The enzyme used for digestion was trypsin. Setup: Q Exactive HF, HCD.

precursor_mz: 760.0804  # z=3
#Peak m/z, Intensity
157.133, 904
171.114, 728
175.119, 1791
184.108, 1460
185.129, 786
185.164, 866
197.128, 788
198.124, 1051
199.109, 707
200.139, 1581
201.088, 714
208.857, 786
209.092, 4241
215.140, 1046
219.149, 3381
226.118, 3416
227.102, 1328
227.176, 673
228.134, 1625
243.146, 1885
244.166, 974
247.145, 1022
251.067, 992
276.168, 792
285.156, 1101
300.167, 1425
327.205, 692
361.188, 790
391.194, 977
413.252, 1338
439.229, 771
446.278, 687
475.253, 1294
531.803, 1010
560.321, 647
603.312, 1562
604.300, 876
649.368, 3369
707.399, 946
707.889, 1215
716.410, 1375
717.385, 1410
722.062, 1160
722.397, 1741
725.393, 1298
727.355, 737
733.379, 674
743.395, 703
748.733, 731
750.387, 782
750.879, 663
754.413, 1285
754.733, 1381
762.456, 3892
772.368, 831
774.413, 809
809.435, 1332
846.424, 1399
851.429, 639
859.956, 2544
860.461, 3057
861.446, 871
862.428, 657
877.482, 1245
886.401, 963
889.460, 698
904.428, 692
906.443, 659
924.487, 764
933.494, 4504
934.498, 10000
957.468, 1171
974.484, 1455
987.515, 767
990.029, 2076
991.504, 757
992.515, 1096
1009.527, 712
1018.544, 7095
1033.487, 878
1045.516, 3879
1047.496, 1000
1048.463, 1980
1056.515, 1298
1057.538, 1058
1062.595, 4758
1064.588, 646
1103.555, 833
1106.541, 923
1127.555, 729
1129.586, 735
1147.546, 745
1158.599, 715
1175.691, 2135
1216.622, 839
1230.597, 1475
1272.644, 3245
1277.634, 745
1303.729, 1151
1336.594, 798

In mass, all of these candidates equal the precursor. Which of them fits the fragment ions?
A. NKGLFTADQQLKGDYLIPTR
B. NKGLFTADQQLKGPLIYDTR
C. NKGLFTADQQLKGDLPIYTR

C, sequence NKGLFTADQQLKGDLPIYTR. Ion matches (b and y): 21 for A, 21 for B and 23 for C.

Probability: 99%
Assigned peaks:
mz,ion
171.114,int GL
175.119,y1
198.124,b4-H2O^2
226.118,b2-NH3
243.146,b2
276.168,y2
300.167,b3
413.252,b4
439.229,y3
446.278,int KGLF
475.253,int PIYT
531.803,y9^2
560.321,b5
649.368,y5
707.399,y12-H2O^2
707.889,y12-NH3^2
716.410,y12^2
722.062,y19^3
722.397,y19^3 13C
750.387,b14-NH3^2
754.413,p-NH3^3
762.456,y6
809.435,y14^2
859.956,y15^2
860.461,y7-NH3
877.482,y7
924.487,y16-H2O^2
933.494,y16^2
934.498,y8
957.468,b9-H2O
990.029,y17^2
1009.527,y18-H2O^2
1018.544,y18^2
1062.595,y9
1103.555,b10
1175.691,y10
1216.622,b11
1303.729,y11